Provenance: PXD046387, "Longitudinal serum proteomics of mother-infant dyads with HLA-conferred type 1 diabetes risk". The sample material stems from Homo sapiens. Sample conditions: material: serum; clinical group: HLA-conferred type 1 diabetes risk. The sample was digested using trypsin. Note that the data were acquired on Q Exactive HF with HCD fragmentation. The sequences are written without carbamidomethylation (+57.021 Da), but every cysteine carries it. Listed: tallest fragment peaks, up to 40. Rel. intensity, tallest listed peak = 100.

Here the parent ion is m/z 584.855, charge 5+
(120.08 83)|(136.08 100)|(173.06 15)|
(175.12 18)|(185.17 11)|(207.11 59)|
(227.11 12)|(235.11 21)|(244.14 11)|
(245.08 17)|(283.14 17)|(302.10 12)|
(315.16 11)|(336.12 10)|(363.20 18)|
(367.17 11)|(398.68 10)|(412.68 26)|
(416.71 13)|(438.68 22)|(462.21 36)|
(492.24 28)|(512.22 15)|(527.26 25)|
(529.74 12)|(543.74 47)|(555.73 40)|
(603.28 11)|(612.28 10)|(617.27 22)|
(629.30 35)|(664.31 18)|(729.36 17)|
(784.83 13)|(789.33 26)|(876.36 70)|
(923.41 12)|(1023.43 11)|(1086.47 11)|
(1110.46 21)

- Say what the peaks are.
  175.12 -> y1, 363.20 -> y3, 492.24 -> y4, 629.30 -> y5, 315.16 -> y5 2+, 789.33 -> y6, 876.36 -> y7, 438.68 -> y7 2+, 1023.43 -> y8, 512.22 -> y8 2+, 1110.46 -> y9, 555.73 -> y9 2+, 612.28 -> y10 2+, 244.14 -> b2, 527.26 -> b5, 664.31 -> b6, 412.68 -> b7 2+, 923.41 -> b8, 462.21 -> b8 2+, 1086.47 -> b9, 543.74 -> b9 2+, 617.27 -> b10 2+, 784.83 -> b13 2+, 603.28 -> y10-H2O 2+, 227.11 -> b2-NH3, 173.06 -> int(GD), 207.11 -> int(SF-CO), 235.11 -> int(SF), 245.08 -> int(DE), 302.10 -> int(GDE), 336.12 -> int(YGD), 120.08 -> imm F, 136.08 -> imm Y

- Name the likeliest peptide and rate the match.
  SRPAN(deam)HCVYFYGDEISFSCHETSR
P(correct): 90%

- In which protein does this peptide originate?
  C4b-binding protein alpha chain (C4BPA, P04003), residues 381 to 404.

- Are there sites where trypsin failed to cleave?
  None present.